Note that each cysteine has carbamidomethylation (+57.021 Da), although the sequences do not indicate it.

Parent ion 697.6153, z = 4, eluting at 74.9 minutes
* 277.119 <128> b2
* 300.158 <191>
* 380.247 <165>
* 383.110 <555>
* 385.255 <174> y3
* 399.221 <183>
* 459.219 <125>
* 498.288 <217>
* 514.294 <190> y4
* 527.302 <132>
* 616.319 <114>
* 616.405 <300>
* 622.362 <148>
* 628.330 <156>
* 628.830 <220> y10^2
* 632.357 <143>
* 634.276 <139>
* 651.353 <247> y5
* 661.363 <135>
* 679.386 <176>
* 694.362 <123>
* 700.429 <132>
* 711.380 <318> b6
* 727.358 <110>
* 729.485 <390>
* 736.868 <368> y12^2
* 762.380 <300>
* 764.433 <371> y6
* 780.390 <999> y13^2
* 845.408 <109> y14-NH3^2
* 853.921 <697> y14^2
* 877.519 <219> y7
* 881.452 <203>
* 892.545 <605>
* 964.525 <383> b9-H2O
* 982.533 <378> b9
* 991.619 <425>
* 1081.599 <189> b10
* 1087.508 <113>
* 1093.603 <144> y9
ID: FEALHLLSAVFSSEYSELLHEPLR
Chance of being right: 0.99
Modified residues: none | Precursor error: +1.5 ppm | Backbone bonds with an ion: 13 of 23 | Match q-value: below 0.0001 | Observed mass: 2786.432 Da | Order not shown by the fragments: F1-E2, A3-L6, L7-A9, S13-E14, S16-E17, P22-R24

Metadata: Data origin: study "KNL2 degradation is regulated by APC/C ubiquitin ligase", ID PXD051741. Origin (species): Arabidopsis thaliana. Sample conditions: extract: IgG bead affinity purification, in-gel tryptic digest. The digest was prepared with trypsin. Acquisition was done on maXis.